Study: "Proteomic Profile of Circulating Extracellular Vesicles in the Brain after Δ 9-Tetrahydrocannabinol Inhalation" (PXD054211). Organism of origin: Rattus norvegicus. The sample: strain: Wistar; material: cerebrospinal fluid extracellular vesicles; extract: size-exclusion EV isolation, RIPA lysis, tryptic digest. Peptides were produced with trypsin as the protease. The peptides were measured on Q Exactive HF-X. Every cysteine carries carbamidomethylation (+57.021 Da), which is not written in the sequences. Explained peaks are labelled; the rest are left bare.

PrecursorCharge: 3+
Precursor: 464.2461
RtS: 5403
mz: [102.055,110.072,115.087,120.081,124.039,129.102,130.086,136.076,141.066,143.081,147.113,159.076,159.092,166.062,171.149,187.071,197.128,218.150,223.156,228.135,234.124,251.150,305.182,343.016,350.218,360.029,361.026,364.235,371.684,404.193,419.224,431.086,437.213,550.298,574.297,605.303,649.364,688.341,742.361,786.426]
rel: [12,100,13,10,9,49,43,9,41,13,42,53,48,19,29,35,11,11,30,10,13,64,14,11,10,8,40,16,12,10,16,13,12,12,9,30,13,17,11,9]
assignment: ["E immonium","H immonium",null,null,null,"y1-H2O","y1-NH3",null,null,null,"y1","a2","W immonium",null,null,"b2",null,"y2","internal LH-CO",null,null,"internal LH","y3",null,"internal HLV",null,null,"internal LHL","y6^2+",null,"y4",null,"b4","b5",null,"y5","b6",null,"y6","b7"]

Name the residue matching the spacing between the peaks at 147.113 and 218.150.
Measured gap 71.037 versus residue mass 71.037: a match to alanine (A).

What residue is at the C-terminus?
Lysine (K)

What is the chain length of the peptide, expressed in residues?
12 residues in total.

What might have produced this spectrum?
GELHLVHWNSAK
Confidence: confident
Competing matches: n/a

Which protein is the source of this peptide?
Carbonic anhydrase 1 (Ca1, B0BNN3), residues 117 to 128.